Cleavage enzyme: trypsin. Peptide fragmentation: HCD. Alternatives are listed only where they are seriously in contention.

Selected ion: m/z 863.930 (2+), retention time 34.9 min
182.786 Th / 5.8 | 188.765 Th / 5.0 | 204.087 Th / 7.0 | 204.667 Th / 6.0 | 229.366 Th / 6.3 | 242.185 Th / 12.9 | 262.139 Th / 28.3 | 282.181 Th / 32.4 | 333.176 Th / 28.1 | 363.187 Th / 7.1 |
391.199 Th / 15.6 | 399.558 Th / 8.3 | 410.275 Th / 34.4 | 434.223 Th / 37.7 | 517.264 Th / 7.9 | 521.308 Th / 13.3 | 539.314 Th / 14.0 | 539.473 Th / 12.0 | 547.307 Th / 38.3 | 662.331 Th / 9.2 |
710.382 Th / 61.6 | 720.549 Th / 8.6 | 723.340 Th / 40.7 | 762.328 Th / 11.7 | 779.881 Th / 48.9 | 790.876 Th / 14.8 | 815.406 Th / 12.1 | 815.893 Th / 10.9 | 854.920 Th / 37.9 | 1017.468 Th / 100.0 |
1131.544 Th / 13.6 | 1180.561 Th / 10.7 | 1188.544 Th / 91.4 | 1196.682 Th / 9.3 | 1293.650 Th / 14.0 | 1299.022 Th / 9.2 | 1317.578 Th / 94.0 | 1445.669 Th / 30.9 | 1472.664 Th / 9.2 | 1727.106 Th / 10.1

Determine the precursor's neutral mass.
A neutral mass of 1725.845 Da follows from (m/z − 1.00728) × 2.

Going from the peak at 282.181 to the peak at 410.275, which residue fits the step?
The gap amounts to 128.094; the matching residue is lysine (K) at residue mass 128.095.

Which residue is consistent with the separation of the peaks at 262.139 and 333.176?
Difference 71.037, in line with alanine (A) (residue mass 71.037).

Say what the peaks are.
262.139: y2; 333.176: y3; 434.223: y4; 547.307: y5; 662.331: y6; 1017.468: y9; 1188.544: y11; 1317.578: y12; 1445.669: y13; 723.340: y13++; 779.881: y14++; 815.406: y15++; 282.181: b3; 410.275: b4; 539.314: b5; 710.382: b7; 1180.561: b11; 790.876: b15++; 521.308: b5-H2O; 854.920: precursor-H2O++; 242.185: internal LK

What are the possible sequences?
PALKEGNPEEDLTADK, 0.99